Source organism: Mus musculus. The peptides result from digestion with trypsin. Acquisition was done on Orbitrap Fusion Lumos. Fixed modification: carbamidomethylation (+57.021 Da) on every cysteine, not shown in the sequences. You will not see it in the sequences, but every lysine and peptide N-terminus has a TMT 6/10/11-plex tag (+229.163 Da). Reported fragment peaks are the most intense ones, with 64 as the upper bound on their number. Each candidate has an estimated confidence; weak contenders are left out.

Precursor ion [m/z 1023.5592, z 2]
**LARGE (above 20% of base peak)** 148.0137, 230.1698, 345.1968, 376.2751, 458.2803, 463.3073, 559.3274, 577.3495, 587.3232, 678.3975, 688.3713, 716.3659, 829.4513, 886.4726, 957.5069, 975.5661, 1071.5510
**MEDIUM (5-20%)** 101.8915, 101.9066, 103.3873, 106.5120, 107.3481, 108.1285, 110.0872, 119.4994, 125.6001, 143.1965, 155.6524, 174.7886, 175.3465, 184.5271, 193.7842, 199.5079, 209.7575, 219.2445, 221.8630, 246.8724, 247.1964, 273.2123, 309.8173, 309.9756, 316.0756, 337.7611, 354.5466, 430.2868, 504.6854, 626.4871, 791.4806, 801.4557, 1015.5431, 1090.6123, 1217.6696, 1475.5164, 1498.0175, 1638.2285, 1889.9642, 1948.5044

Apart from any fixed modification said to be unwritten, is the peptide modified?
None.

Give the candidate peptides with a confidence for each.
DLEELGANPSLTNSK (0.99)

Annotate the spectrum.
| m/z | ion |
|---|---|
| 376.2751 | y1 |
| 463.3073 | y2 |
| 577.3495 | y3 |
| 678.3975 | y4 |
| 791.4806 | y5 |
| 975.5661 | y7 |
| 1217.6696 | y10 |
| 345.1968 | b1 |
| 458.2803 | b2 |
| 587.3232 | b3 |
| 716.3659 | b4 |
| 829.4513 | b5 |
| 886.4726 | b6 |
| 957.5069 | b7 |
| 1071.5510 | b8 |
| 430.2868 | a2 |
| 559.3274 | a3 |
| 688.3713 | a4 |
| 801.4557 | a5 |
| 230.1698 | intact tag |

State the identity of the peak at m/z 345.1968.
Ion b1 is the peak at m/z 345.1968: the first residue (D), charge 1+.